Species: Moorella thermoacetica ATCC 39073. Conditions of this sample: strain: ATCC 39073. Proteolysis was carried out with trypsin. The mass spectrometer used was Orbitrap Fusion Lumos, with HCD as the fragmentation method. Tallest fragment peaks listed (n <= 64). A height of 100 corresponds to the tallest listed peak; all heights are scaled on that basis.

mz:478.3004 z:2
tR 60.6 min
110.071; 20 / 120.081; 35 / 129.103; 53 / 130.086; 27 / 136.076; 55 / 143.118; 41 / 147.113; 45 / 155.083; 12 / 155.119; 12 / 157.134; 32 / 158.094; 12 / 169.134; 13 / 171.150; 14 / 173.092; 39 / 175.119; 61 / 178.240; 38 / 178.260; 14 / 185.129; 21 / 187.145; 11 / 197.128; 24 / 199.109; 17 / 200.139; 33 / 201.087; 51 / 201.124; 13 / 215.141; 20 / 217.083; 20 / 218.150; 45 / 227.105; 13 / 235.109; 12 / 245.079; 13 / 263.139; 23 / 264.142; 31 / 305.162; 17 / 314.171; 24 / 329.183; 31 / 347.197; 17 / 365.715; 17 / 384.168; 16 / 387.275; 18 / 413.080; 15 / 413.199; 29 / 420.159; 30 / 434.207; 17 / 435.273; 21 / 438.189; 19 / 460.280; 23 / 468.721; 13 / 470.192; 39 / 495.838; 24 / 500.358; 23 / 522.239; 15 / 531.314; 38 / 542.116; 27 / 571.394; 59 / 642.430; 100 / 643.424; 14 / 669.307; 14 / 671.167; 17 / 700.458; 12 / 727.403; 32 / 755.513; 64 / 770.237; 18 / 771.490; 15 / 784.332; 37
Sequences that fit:
  AEIAAILVR: 0.99
Calculated mass: 954.5862 Da | Error: +0.0 ppm | Intensity explained: 26% | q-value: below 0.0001 | Source protein: SLH domain-containing protein (Moth_2145, Q2RGK4) | Location: 483-491 | Protein's organism: Moorella thermoacetica | Residues the ladder does not order: A1-E2, L7-V8
Interpreted peaks: 158.094 = y1-NH3 | 173.092 = a2 | 175.119 = y1 | 201.087 = b2 | 314.171 = b3 | 387.275 = y3 | 500.358 = y4 | 571.394 = y5 | 642.430 = y6 | 755.513 = y7